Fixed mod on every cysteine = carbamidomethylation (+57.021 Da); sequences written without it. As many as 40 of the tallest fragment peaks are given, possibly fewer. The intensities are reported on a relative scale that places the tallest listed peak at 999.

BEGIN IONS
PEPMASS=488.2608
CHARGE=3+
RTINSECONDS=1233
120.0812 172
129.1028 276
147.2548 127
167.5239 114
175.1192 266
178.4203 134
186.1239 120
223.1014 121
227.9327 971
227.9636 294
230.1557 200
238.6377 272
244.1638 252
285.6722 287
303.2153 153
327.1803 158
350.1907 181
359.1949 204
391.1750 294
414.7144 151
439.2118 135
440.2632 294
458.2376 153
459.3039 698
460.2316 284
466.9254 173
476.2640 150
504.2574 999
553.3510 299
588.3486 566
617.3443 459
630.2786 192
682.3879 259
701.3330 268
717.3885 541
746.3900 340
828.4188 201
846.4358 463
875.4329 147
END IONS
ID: RM[Oxidation]SLIEEEGVKR (prob. 99%)
Mods: oxidation on M2
Elemental formula: C60H107N19O21S
Monoisotopic mass: 1461.7610 Da
Precursor error: -0.3 ppm
Intensity explained: 63%
Bonds covered: 8 of 11
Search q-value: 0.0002
Neutral mass: 1461.761 Da
Order not shown by the fragments: R1-S3, G9-V10
Fragment matches: 504.2574 = b4 | 459.3039 = y4 | 588.3486 = y5 | 717.3885 = y6 | 846.4358 = y7 | 617.3443 = b5 | 746.3900 = b6 | 391.1750 = b3 | 440.2632 = b4-CH4SO | 285.6722 = y5-H2O^2+ | 175.1192 = y1 | 682.3879 = b6-CH4SO | 359.1949 = y6^2+ | 828.4188 = y7-H2O | 230.1557 = y4^2+ | 350.1907 = y6-H2O^2+ | 466.9254 = parent-CH4SO^3+ | 327.1803 = b3-CH4SO | 303.2153 = y2 | 414.7144 = y7-H2O^2+ | 476.2640 = a4 | 875.4329 = b7

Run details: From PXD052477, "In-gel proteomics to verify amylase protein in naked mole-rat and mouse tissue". Species in the dataset: Mus musculus and Heterocephalus glaber. Experimental condition: extract: in-gel tryptic digest. Digestion was done with trypsin. Instrument: Orbitrap Exploris 480, HCD.